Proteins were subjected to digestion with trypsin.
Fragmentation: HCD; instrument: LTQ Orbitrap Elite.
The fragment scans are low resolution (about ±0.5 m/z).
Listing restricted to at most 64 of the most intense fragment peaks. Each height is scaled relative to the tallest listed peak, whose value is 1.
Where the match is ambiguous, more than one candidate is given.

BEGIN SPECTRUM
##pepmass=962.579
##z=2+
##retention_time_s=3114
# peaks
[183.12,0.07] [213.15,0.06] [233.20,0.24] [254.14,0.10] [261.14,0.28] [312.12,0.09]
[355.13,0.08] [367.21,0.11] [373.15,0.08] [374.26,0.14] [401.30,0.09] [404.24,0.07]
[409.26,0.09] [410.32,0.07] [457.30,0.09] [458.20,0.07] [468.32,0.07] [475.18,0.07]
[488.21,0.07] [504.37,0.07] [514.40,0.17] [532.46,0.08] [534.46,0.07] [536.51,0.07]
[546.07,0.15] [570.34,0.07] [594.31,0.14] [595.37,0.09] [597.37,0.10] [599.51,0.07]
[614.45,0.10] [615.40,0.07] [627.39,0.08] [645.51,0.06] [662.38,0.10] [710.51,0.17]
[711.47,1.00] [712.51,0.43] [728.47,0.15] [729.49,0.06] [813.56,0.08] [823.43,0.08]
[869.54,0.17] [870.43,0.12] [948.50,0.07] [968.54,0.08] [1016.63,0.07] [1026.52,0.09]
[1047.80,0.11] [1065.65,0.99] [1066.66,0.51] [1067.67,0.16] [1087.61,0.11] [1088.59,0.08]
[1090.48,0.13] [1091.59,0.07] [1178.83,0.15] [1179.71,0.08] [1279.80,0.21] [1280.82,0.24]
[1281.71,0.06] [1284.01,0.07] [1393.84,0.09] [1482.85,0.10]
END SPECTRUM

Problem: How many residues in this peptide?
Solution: Residues: 19.

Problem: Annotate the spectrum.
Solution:
404.24  y4
614.45  y6
711.47  y7
869.54  y9
968.54  y10
1065.65  y11
1178.83  y12
1279.80  y13
261.14  b2
374.26  b3
532.46  b5
645.51  b6
597.37  y6-NH3
514.40  b5-H2O
627.39  b6-H2O
728.47  b7-H2O
233.20  a2
504.37  a5
712.51  y7 13C
870.43  y9 13C
1066.66  y11 13C
1179.71  y12 13C

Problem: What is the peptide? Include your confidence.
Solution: FLLGTITLPVGTPPITGKV
Match probability: 0.98

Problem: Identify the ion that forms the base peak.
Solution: The m/z 711.47 peak is y7, meaning the last 7 residues (PPITGKV), charge 1+.

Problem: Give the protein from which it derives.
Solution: cellulase (Ccel_0286, B8I593, Ruminiclostridium cellulolyticum), residues 88 to 106.

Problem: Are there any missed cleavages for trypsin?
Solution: 1 missed, following K18.

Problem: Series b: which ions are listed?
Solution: b2, b3, b5 and b6.